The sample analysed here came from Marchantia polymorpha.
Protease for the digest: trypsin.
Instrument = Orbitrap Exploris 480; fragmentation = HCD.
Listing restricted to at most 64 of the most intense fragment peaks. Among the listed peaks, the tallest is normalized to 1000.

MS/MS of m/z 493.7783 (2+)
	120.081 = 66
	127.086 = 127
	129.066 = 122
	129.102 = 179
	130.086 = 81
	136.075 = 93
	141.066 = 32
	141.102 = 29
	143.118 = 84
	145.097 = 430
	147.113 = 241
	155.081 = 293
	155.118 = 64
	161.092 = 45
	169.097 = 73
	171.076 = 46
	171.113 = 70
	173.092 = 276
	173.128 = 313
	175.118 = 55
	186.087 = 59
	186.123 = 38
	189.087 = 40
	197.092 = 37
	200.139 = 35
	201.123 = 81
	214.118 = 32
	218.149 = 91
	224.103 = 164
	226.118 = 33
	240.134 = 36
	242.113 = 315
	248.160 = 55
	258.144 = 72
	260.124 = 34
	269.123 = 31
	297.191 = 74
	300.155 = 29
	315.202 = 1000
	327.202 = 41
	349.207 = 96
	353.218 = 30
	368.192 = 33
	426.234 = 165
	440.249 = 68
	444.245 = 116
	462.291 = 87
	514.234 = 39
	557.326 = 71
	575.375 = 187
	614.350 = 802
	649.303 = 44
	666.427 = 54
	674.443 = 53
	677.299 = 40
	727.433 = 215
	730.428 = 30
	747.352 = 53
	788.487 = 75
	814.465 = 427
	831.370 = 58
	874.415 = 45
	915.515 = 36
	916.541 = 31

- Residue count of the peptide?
  10 residues.

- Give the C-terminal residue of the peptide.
  Lysine, K.

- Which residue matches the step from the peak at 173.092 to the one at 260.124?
  The match is serine (S): gap 87.032, residue mass 87.032.

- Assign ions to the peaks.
  129.102 [y1-18]; 130.086 [y1-17]; 141.102 [int. PA-28]; 143.118 [int. LG-28]; 145.097 [a2]; 147.113 [y1]; 155.081 [b2-18]; 161.092 [int. TS-28]; 169.097 [int. PA]; 171.076 [int. TS-18]; 171.113 [int. LG]; 173.092 [b2]; 189.087 [int. TS]; 200.139 [y2-18]; 201.123 [y2-17]; 218.149 [y2]; 240.134 [int. SLG-18]; 242.113 [b3-18]; 258.144 [int. SLG]; 260.124 [b3]; 297.191 [y3-18]; 300.155 [int. GLE]; 315.202 [y3]; 426.234 [y4-18]; 444.245 [y4]; 557.326 [y5]; 614.350 [y6]; 727.433 [y7]; 814.465 [y8]; 915.515 [y9]

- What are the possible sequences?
  1) ATSLGLEPAK	confident, 99%
Probably co-isolated: AGANVILTTK [z=2] - 129.066 [b2]; 248.160 [y2]; 349.207 [y3]; 462.291 [y4]; 575.375 [y5]; 674.443 [y6]; 788.487 [y7]; 916.541 [y9]